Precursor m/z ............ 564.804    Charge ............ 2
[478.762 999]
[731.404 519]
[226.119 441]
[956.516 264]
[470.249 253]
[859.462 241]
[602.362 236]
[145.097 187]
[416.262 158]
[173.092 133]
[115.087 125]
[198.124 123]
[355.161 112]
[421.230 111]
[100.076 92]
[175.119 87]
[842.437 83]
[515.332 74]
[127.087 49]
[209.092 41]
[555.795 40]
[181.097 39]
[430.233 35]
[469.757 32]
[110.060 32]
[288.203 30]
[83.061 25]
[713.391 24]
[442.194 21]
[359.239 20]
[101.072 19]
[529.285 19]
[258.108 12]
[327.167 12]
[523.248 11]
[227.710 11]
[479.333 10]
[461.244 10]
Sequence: ATPQESVGALR
Reliability: 99%
Other candidates: none
Formula: C47H81N15O17; Share of listed intensity explained: 91%; Bond coverage: 10 of 10; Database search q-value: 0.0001; Measured neutral mass: 1127.593 Da
Peak assignments: 478.762 is y9++ | 731.404 is y7 | 226.119 is int(PQ) | 956.516 is y9 | 470.249 is y9-NH3++ | 859.462 is y8 | 602.362 is y6 | 145.097 is a2 | 416.262 is y4 | 173.092 is b2 | 198.124 is int(PQ-CO) | 355.161 is int(PQE) | 421.230 is y8-H2O++ | 175.119 is y1 | 842.437 is y8-NH3 | 515.332 is y5 | 555.795 is p-H2O++ | 430.233 is y8++ | 469.757 is y9-H2O++ | 288.203 is y2 | 713.391 is y7-H2O | 442.194 is int(PQES) | 359.239 is y3 | 101.072 is immonium Q | 529.285 is y10++ | 258.108 is int(QE) | 327.167 is int(TPQ)

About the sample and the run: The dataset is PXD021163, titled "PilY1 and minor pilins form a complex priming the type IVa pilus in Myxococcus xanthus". The analysed material came from Myxococcus xanthus DK 1622. Sample details: strain: DK1622 derivative. The proteins had been digested by trypsin. Tandem mass spectra were obtained on Q Exactive.